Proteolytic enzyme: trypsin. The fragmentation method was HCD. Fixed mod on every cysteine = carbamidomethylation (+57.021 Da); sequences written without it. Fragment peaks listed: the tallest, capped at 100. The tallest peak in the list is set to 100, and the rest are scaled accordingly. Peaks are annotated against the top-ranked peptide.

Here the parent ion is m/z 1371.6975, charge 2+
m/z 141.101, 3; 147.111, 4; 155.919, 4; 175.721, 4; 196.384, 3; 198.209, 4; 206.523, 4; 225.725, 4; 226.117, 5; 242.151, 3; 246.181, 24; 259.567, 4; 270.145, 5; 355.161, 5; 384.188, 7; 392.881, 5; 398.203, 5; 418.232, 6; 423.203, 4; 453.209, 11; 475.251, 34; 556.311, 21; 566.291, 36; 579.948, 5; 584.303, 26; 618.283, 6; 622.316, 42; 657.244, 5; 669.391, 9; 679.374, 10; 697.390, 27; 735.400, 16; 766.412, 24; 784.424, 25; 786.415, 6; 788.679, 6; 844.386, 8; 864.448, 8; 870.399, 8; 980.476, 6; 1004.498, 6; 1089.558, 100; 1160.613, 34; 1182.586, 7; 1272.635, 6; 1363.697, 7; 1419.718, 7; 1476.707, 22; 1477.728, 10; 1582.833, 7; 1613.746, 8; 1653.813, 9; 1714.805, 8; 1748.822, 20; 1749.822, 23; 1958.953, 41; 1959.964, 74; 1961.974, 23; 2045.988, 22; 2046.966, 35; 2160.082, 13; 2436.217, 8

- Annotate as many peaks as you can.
  1089.56 is y10 | 1959.96 is y19+i | 622.32 is y6 | 1958.95 is y19 | 566.29 is b7-H2O | 475.25 is y5 | 1160.61 is y11 | 697.39 is b8 | 584.30 is b7 | 784.42 is b9 | 246.18 is y2 | 766.41 is b9-H2O | 1749.82 is y17+i | 2045.99 is y20 | 1476.71 is y14 | 556.31 is a7 | 1748.82 is y17 | 735.40 is y7 | 453.21 is b6-H2O | 679.37 is b8-H2O | 1653.81 is b18 | 669.39 is a8 | 864.45 is y8 | 384.19 is b5 | 1419.72 is y13 | 418.23 is y4 | 270.15 is b3 | 355.16 is internal-PQE | 226.12 is internal-PQ | 147.11 is y1 | 242.15 is a3 | 141.10 is a2

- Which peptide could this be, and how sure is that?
  PATGGSLLSPLGSQGMQAPQEIFGGDVK
Posterior probability: 99%
Alternatives: none

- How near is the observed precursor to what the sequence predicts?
  With a calculated m/z of 1371.6920, the error comes to +4.0 ppm.